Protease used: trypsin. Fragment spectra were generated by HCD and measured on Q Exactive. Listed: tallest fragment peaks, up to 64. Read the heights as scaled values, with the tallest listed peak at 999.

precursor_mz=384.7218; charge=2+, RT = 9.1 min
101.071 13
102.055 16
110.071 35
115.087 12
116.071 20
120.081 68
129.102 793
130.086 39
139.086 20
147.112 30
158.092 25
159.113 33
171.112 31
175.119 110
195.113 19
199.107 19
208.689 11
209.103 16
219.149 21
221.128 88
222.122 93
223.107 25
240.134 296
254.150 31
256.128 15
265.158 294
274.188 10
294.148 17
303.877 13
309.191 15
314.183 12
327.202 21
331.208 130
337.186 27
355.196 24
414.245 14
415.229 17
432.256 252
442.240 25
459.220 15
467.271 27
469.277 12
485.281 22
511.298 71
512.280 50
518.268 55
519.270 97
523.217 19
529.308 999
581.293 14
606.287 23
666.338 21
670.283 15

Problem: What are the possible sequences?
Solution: {"[Gln->pyro-Glu]-QKPTGVR": "99%"}

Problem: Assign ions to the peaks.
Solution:
- 101.071: immonium Q
- 158.092: y1-17
- 171.112: PT-28 internal
- 175.119: y1
- 199.107: PT internal
- 222.122: b2-18
- 223.107: b2-17
- 240.134: b2
- 256.128: PTG internal
- 265.158: y5^2
- 274.188: y2
- 309.191: a3
- 314.183: y3-17
- 327.202: KPT internal
- 331.208: y3
- 337.186: b3
- 355.196: PTGV internal
- 414.245: y4-18
- 415.229: y4-17
- 432.256: y4
- 511.298: y5-18
- 512.280: y5-17
- 529.308: y5

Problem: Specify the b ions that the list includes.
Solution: b2 and b3.

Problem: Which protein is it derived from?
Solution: Phosphatidylinositol 3,4,5-trisphosphate 5-phosphatase 2 (INPPL1, O15357), residues 676 to 682.

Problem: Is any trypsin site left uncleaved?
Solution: Count: 0.